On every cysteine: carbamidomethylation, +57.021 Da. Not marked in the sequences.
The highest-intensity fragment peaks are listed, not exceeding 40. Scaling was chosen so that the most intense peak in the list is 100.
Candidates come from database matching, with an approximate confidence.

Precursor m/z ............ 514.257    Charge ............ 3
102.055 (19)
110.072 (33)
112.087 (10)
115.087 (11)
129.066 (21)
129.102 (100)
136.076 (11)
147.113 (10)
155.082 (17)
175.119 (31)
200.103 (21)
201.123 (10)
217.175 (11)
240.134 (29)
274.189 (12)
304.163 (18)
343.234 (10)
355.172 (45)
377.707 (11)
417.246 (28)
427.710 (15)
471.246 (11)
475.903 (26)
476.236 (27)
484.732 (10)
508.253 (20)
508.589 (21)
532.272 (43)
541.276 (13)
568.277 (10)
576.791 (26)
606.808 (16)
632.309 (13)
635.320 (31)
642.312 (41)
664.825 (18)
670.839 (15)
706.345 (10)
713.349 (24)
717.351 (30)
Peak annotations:
  532.27 y9-H2O 2+
  642.31 y11 2+
  110.07 H immonium
  175.12 y1
  717.35 y6
  240.13 b2-H2O
  576.79 y10 2+
  508.59 parent-H2O 3+ iso1
  508.25 parent-H2O 3+
  102.06 a1
  427.71 y7 2+
  541.28 y9 2+
  274.19 y2
  471.25 y12 3+
  568.28 y10-NH3 2+
  484.73 y8 2+
  112.09 R-NH3 immonium
First choice: EKMALNHGEEQVR (confidence 99%)
Modified residues: none; Molecular formula: C63H105N21O22S; Monoisotopic mass: 1539.7464 Da; Share of listed intensity explained: 43%; Cleavages seen: 9 of 12; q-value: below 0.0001; From protein: Bisphosphoglycerate mutase (Bpgm, P15327); Organism: Mus musculus

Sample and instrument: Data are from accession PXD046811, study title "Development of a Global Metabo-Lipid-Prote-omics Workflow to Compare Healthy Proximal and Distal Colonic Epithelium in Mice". Taxon: Mus musculus. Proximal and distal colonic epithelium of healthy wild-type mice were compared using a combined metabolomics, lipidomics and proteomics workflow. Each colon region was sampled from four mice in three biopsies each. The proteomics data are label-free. Experimental condition: genotype: wild type; health: healthy. Enzyme: trypsin. Which instrument and fragmentation? Q Exactive HF-X and HCD.